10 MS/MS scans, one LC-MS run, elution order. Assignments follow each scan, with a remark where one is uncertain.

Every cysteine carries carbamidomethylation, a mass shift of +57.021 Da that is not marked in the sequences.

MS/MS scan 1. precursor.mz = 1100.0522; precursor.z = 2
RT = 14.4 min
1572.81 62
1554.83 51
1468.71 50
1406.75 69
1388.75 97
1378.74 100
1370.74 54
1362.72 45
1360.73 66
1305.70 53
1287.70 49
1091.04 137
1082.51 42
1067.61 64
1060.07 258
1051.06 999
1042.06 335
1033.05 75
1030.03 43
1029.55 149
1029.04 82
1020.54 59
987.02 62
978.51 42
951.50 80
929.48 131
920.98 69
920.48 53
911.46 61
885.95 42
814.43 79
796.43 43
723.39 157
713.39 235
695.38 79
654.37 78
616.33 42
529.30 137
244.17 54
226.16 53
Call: AQGQIRS(ph)PTKTHTPSPTSPK, probability 0.85
PTMs: phosphorylation on S7
Elemental formula: C90H152N29O33P
Calculated monoisotopic mass: 2198.0845 Da
Intensity explained: 62%
Source protein: Adenylyl cyclase-associated protein 2 (Cap2, Q9CYT6)
Measured neutral mass: 2198.090 Da
Order taken from the database: A1-R6, P8-T11, P16-S18, P19-K20
Interpreted peaks: 1051.06: parent-H3PO4++; 713.39: y7; 723.39: b7-H3PO4; 529.30: y5; 1091.04: parent-H2O++; 929.48: b18-H3PO4++; 1378.74: y13; 1388.75: b13-H3PO4; 951.50: y9; 814.43: y8; 695.38: y7-H2O; 654.37: b6; 1360.73: y13-H2O; 1572.81: b15-H3PO4; 244.17: y2; 226.16: y2-H2O; 1468.71: b13-H2O; 1287.70: b12-H3PO4; 796.43: y8-H2O; 616.33: y6

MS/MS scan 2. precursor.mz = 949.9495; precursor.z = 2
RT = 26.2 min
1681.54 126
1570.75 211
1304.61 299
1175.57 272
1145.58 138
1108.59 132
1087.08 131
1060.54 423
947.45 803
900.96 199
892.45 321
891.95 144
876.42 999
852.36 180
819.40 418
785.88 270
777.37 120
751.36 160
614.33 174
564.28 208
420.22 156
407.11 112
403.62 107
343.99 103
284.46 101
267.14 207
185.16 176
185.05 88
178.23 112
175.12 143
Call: LVSS(ph)KEDLAGPSAGSSSAR, probability 0.65; LVS(ph)SKEDLAGPSAGSSSAR, probability 0.35
Localization is not certain.
Source protein: Ras-specific guanine nucleotide-releasing factor RalGPS1 (Ralgps1, A2AR50)
Measured neutral mass: 1897.884 Da
Interpreted peaks (best match): 876.42: y10; 947.45: y11; 1060.54: y12; 819.40: y9; 1304.61: y14; 1175.57: y13; 564.28: y6; 900.96: parent-H3PO4++; 185.16: a2; 751.36: y16-H3PO4++; 420.22: y4; 175.12: y1

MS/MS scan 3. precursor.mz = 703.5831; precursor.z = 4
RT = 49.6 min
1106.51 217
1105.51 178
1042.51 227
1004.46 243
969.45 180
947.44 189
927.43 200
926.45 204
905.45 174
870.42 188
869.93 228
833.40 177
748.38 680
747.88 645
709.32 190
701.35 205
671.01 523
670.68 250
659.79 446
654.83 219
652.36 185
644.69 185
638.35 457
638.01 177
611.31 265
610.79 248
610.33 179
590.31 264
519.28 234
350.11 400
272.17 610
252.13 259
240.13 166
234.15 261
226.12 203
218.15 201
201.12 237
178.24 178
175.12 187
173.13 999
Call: TVPAT(ph)PPRTGS(ph)PLTVATGNDQAATEAK, probability 0.55; TVPATPPRTGS(ph)PLT(ph)VATGNDQAATEAK, probability 0.10; TVPATPPRT(ph)GS(ph)PLTVATGNDQAATEAK, probability 0.10; TVPAT(ph)PPRT(ph)GSPLTVATGNDQAATEAK, probability 0.05
Localization is not certain.
Measured neutral mass: 2810.303 Da
Interpreted peaks (best match): 173.13: a2; 350.11: PAT(ph) internal; 590.31: y6; 1004.46: y10; 201.12: b2; 519.28: y5; 1106.51: y11 iso1; 701.35: y7-NH3; 218.15: y2; 709.32: b13-H2O++; 947.44: y9; 1105.51: y11; 833.40: y8

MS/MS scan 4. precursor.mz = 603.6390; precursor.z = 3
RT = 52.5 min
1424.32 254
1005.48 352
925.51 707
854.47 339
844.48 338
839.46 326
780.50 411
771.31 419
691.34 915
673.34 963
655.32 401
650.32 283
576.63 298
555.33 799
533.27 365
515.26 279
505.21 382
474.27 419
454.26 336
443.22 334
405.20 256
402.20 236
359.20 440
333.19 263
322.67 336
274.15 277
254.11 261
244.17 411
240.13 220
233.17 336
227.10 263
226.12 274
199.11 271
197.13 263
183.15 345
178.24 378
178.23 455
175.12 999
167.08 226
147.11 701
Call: KFSSPPPLAIGTSS(ph)PSR, probability 0.45; KFSSPPPLAIGT(ph)SSPSR, probability 0.35; KFSSPPPLAIGTS(ph)SPSR, probability 0.15
Localization is not certain.
Source protein: Ras-specific guanine nucleotide-releasing factor 1 (Rasgrf1, P27671)
Measured neutral mass: 1807.895 Da
Interpreted peaks (best match): 175.12: y1; 925.51: b9; 359.20: y3; 771.31: y7; 854.47: b8; 322.67: b6++; 515.26: y5-H3PO4; 274.15: b5++

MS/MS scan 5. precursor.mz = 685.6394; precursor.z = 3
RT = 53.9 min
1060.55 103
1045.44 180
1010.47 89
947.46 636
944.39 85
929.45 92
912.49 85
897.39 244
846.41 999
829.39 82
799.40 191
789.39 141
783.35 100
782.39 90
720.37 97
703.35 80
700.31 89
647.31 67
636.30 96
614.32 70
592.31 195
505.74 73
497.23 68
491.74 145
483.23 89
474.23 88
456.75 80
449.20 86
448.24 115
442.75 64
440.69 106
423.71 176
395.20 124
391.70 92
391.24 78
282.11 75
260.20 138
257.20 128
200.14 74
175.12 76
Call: KKS(ph)PDFNLTGS(ph)QSNMLK, probability 0.99
PTMs: phosphorylation on S3 and phosphorylation on S11
Elemental formula: C81H137N23O33P2S
Calculated monoisotopic mass: 2053.8945 Da
Intensity explained: 75%
Source protein: Glutamate receptor ionotropic, NMDA 2A (Grin2a, P35436)
Measured neutral mass: 2053.896 Da
Order taken from the database: S3-F6, G10-S11, S13-N14, L16-K17
Interpreted peaks: 846.41: y8-H3PO4; 947.46: y9-H3PO4; 897.39: b7; 592.31: y5; 799.40: b7-H3PO4; 1045.44: y9; 423.71: y8-H3PO4++; 789.39: y7-H3PO4; 260.20: y2; 257.20: b2; 395.20: y7-H3PO4++; 440.69: b7-NH3++; 1060.55: y10-H3PO4; 783.35: b6; 720.37: y6; 1010.47: b8; 449.20: b7++; 912.49: b8-H3PO4; 944.39: y8; 703.35: y6-NH3; 456.75: b8-H3PO4++; 391.24: y3; 505.74: b8++; 497.23: b8-NH3++

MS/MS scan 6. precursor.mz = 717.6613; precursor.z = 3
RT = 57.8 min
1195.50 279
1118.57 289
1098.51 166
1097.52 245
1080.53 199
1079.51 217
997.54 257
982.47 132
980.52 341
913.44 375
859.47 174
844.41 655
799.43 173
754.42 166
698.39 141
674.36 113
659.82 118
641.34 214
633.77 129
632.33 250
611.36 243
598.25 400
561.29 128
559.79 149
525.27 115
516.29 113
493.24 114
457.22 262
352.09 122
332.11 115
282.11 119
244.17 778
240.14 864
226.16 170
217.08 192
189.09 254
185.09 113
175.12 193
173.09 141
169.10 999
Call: SEDSGIGLSASS(ph)PELSEHLR, probability 0.85
PTMs: phosphorylation on S12
Elemental formula: C85H140N25O38P
Calculated monoisotopic mass: 2149.9529 Da
Intensity explained: 16%
Source protein: Protein DOP1B (Dop1b, Q3UHQ6)
Measured neutral mass: 2149.962 Da
Order taken from the database: S1-E2, S4-S12, P13-E14, S16-L19
Interpreted peaks: 980.52: y8; 189.09: a2; 641.34: y5; 175.12: y1; 217.08: b2; 754.42: y6; 525.27: y9-H3PO4++; 332.11: b3

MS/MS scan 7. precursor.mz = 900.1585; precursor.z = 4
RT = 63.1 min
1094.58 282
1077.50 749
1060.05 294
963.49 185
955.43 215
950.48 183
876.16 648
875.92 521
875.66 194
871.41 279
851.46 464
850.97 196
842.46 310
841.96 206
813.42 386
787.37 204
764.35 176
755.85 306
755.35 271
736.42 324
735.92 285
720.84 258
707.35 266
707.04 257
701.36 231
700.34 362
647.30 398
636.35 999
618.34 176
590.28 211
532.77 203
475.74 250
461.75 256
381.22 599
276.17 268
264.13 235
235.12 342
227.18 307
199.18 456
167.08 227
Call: FRT(ph)PSELHNDNFSLSTIAEGSHPNDDPSAPHK, probability 0.60; FRTPS(ph)ELHNDNFSLSTIAEGSHPNDDPSAPHK, probability 0.30
Localization is not certain.
Source protein: Isoform 2 of Chondroitin sulfate proteoglycan 5 (Cspg5, Q71M36-2)
Measured neutral mass: 3596.605 Da
Interpreted peaks (best match): 636.35: y6; 1077.50: y10; 876.16: parent-H3PO4++++ iso2; 381.22: y3; 875.92: parent-H3PO4++++ iso1; 647.30: b11-H3PO4++; 813.42: b7-H3PO4; 700.34: b6-H3PO4; 720.84: b12-H3PO4++; 475.74: b8-H3PO4++; 590.28: b10-H3PO4++; 532.77: b9-H3PO4++; 875.66: parent-H3PO4++++; 950.48: b8-H3PO4; 618.34: y6-H2O; 764.35: b13-H3PO4++

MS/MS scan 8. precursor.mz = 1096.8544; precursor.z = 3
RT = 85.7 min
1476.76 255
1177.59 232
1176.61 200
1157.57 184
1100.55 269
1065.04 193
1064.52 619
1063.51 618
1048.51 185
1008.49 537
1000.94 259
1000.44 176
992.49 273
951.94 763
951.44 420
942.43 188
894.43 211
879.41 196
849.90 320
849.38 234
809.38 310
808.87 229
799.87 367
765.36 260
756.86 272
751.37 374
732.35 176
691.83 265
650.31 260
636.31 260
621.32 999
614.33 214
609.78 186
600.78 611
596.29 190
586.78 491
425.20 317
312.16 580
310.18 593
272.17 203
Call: VTQREHS(ph)NEHVTESVADLLALEEPVDYK, probability 0.95
PTMs: phosphorylation on S7
Elemental formula: C138H219N38O53P
Calculated monoisotopic mass: 3287.5347 Da
Intensity explained: 64%
Source protein: Sodium-dependent neutral amino acid transporter SLC6A17 (Slc6a17, Q8BJI1)
Measured neutral mass: 3287.541 Da
Order taken from the database: V1-E5, S7-D17, L19-A20, P24-V25, Y27-K28
Interpreted peaks: 621.32: y5; 951.94: b17-H3PO4++ iso1; 1064.52: b19-H3PO4++; 1063.51: b9-H3PO4; 600.78: b10-H3PO4++; 310.18: y2; 312.16: b3-NH3; 951.44: b17-H3PO4++; 751.37: b6; 425.20: y3; 809.38: b14-H3PO4++ iso1; 992.49: y8; 765.36: b13-H3PO4++; 650.31: b11-H3PO4++; 1000.94: b17++ iso1; 1177.59: y21-NH3++; 808.87: b14-H3PO4++; 614.33: b5; 1176.61: y10; 879.41: y7; 732.35: y6-H2O; 1000.44: b17++

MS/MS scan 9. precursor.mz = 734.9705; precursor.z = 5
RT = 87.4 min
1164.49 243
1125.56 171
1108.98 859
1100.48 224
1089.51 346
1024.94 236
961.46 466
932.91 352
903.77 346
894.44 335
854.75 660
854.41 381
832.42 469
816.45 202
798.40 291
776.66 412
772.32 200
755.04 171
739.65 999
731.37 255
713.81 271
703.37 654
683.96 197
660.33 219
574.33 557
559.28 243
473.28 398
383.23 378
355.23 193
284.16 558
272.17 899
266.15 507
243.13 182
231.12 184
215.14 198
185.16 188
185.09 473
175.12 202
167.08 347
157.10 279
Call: VMLTNIQNRS(ph)PKPGPAPHDQELGFFLETGLQR, probability 0.85
PTMs: phosphorylation on S10
Elemental formula: C159H253N46O50PS
Calculated monoisotopic mass: 3669.8127 Da
Intensity explained: 29%
Source protein: Tetratricopeptide repeat protein 7B (Ttc7b, E9Q6P5)
Measured neutral mass: 3669.816 Da
Order taken from the database: V1-M2, L3-N5, I6-G23, G29-Q31
Interpreted peaks: 854.75: b23+++ iso1; 703.37: y6; 574.33: y5; 266.15: PAP internal; 473.28: y4; 854.41: b23+++; 731.37: parent-H2O^5; 559.28: b5; 816.45: y7; 175.12: y1; 231.12: b2

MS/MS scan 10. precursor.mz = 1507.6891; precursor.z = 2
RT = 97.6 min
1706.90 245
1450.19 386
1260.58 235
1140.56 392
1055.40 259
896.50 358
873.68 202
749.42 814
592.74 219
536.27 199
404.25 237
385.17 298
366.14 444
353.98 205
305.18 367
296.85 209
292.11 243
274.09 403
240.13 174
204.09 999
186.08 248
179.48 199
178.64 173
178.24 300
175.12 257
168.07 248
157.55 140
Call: MKESETFSDSS(ph)PIEIIDEFPTFVSAK, probability 0.20; MKESETFSDS(ph)SPIEIIDEFPTFVSAK, probability 0.10; MKESETFS(ph)DSSPIEIIDEFPTFVSAK, probability 0.10; MKES(ph)ETFSDSSPIEIIDEFPTFVSAK, probability 0.10
Localization is not certain.
Measured neutral mass: 3013.364 Da
Interpreted peaks (best match): 749.42: y7; 1140.56: y10; 305.18: y3; 896.50: y8; 404.25: y4

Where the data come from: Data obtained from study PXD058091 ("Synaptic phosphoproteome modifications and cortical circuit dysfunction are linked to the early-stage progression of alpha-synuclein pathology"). The sample analysed here came from Mus musculus. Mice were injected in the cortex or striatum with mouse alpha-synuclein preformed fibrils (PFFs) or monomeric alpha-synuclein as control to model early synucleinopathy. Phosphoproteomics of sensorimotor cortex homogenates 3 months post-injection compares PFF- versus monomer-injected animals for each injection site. Experimental condition: strain: C57; material: sensorimotor cortex homogenate; treatment: alpha-synuclein preformed fibrils; time: 3 months post-injection; extract: phosphopeptide enrichment (PolyMAC). Protease: trypsin. Tandem mass spectra were obtained on Orbitrap Fusion Lumos by means of HCD fragmentation.